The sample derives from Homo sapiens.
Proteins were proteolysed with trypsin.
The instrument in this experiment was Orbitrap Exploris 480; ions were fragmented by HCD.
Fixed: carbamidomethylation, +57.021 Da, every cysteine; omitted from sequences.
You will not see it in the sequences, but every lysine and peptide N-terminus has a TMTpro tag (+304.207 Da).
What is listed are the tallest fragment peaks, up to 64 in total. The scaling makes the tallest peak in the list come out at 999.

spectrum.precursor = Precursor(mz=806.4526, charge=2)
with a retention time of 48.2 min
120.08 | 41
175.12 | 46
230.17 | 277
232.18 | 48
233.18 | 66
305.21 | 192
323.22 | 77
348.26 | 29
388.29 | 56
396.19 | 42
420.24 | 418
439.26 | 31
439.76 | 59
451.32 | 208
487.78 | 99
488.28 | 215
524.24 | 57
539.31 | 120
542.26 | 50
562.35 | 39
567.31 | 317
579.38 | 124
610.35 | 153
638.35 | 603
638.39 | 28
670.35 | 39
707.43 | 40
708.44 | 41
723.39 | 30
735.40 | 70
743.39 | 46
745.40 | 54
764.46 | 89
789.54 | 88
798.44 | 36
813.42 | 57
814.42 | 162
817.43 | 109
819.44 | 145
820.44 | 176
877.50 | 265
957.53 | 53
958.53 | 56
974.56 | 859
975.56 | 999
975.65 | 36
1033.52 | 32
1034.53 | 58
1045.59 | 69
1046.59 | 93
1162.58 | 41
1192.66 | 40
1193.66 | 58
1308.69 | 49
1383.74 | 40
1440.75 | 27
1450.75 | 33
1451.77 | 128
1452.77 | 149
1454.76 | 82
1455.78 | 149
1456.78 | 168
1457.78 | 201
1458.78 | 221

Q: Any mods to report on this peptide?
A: Yes, list oxidation on P5.

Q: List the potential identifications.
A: DFAPP[+15.9949]GQQK
Assignment confidence: 90%

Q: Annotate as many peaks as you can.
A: 451.32 y1, 579.38 y2, 707.43 y3, 764.46 y4, 877.50 y5, 439.26 y5(2+), 974.56 y6, 487.78 y6(2+), 1045.59 y7, 1192.66 y8, 420.24 b1, 567.31 b2, 638.35 b3, 735.40 b4, 1033.52 b7, 562.35 y2-17, 957.53 y6-17, 539.31 a2, 610.35 a3, 396.19 int PP[+15.9949]GQ, 524.24 int PP[+15.9949]GQQ, 120.08 imm. F, 305.21 intact tag, 958.53 y6-17 iso1, 975.56 y6 iso1, 1193.66 y8 iso1

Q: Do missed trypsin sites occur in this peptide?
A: None present.

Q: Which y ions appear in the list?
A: y1, y2, y3, y4, y5, y6, y7 and y8.